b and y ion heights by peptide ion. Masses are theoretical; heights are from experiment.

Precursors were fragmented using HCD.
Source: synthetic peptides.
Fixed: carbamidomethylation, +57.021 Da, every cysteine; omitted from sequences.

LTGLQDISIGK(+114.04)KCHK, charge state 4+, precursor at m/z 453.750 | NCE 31
147.113 Th / 0.050 (y_1)
215.139 Th / 0.090 (b_2)
272.160 Th / 0.060 (b_3)
284.172 Th / 0.030 (y_2)
385.245 Th / 0.080 (b_4)
407.721 Th / 0.050 (y_5^2)
436.232 Th / 0.300 (y_6^2)
444.202 Th / 0.060 (y_3)
492.774 Th / 0.190 (y_7^2)
513.303 Th / 0.040 (b_5)
536.290 Th / 1.000 (y_8^2)
566.970 Th / 0.010 (y_14^3)
572.297 Th / 0.050 (y_4)
592.832 Th / 0.150 (y_9^2)
628.330 Th / 0.210 (b_6)
650.346 Th / 0.230 (y_10^2)
714.375 Th / 0.110 (y_11^2)
770.917 Th / 0.030 (y_12^2)
799.428 Th / 0.040 (y_13^2)
814.435 Th / 0.030 (y_5)
871.457 Th / 0.190 (y_6)
984.541 Th / 0.020 (y_7)
1071.573 Th / 0.030 (y_8)

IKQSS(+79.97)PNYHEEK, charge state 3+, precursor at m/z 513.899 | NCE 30
147.113 Th / 0.280 (y_1)
242.186 Th / 0.440 (b_2)
271.632 Th / 0.090 (y_4^2)
276.155 Th / 0.330 (y_2)
353.164 Th / 0.080 (y_5^2)
370.245 Th / 0.260 (b_3)
405.198 Th / 0.250 (y_3)
458.712 Th / 1.000 (y_7^2)
542.257 Th / 0.370 (y_4)
585.727 Th / 0.110 (y_9^2)
697.293 Th / 0.090 (b_11^2)
705.320 Th / 0.480 (y_5)
713.804 Th / 0.720 (y_11^2)
819.363 Th / 0.150 (y_6)
916.416 Th / 0.390 (y_7)

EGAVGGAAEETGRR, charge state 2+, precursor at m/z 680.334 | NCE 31
175.119 Th / 0.300 (y_1)
187.071 Th / 0.080 (b_2)
258.108 Th / 0.390 (b_3)
357.177 Th / 0.070 (b_4)
388.242 Th / 0.030 (y_3)
409.709 Th / 0.020 (y_7^2)
414.198 Th / 0.020 (b_5)
445.228 Th / 0.020 (y_8^2)
471.220 Th / 0.010 (b_6)
473.739 Th / 0.080 (y_9^2)
489.289 Th / 0.210 (y_4)
502.249 Th / 0.190 (y_10^2)
542.257 Th / 0.040 (b_7)
551.784 Th / 0.200 (y_11^2)
587.302 Th / 0.160 (y_12^2)
613.294 Th / 0.040 (b_8)
615.813 Th / 1.000 (y_13^2)
618.332 Th / 0.150 (y_5)
742.337 Th / 0.050 (b_9)
747.374 Th / 0.030 (y_6)
818.411 Th / 0.050 (y_7)
871.379 Th / 0.040 (b_10)
889.449 Th / 0.030 (y_8)
946.470 Th / 0.070 (y_9)
1003.492 Th / 0.210 (y_10)
1102.560 Th / 0.020 (y_11)
1185.549 Th / 0.140 (b_13)

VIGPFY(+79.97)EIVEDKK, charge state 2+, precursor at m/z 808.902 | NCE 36
147.113 Th / 0.430 (y_1)
213.160 Th / 0.270 (b_2)
270.181 Th / 0.060 (b_3)
275.208 Th / 1.000 (y_2)
390.235 Th / 0.430 (y_3)
519.277 Th / 0.570 (y_4)
618.346 Th / 0.650 (y_5)
625.789 Th / 0.070 (y_9^2)
674.315 Th / 0.860 (y_10^2)
702.826 Th / 0.580 (y_11^2)
731.430 Th / 0.310 (y_6)
860.472 Th / 0.400 (y_7)
886.375 Th / 0.240 (b_7)
999.459 Th / 0.050 (b_8)
1103.502 Th / 0.600 (y_8)
1250.570 Th / 0.480 (y_9)
1347.623 Th / 0.050 (y_10)
1404.645 Th / 0.510 (y_11)